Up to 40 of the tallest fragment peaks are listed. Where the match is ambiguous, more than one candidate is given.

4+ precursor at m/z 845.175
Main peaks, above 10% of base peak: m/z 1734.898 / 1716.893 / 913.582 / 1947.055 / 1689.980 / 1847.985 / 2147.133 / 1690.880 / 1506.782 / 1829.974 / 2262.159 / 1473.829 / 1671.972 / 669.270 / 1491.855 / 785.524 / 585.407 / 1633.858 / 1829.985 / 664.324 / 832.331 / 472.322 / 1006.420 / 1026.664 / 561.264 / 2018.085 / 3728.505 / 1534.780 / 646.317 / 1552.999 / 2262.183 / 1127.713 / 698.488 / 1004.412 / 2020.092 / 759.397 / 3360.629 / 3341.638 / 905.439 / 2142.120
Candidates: {"HDLINQLQHNHALVTLVAENLATYMESM(ox)R": "50%", "HDLINQLQHNHALVTLVAENLATYM(ox)ESMR": "40%"}
The peaks do not settle the modification site.
From protein: Ubiquitin carboxyl-terminal hydrolase 9X (Usp9x, P70398)
Organism: Mus musculus
Fragment assignments (best match): y5 669.270, y6 832.331, y8 1004.412, a13 1506.782, b13 1534.780, b14 1633.858, b15-H2O 1716.893, b15 1734.898, b16-H2O 1829.974, b16 1847.985, b17 1947.055, b18 2018.085, b19 2147.133

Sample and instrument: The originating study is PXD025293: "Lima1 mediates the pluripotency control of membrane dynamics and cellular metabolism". Origin (species): Mus musculus. The sample: treatment: proximity-dependent biotinylation of Lima1 interactors; extract: anti-biotin antibody enrichment of biotinylated peptides. The peptides result from digestion with trypsin. The mass spectrometer used for acquisition was timsTOF Pro. Fragment peaks have been charge-reduced to 1+ wherever their charge could be determined.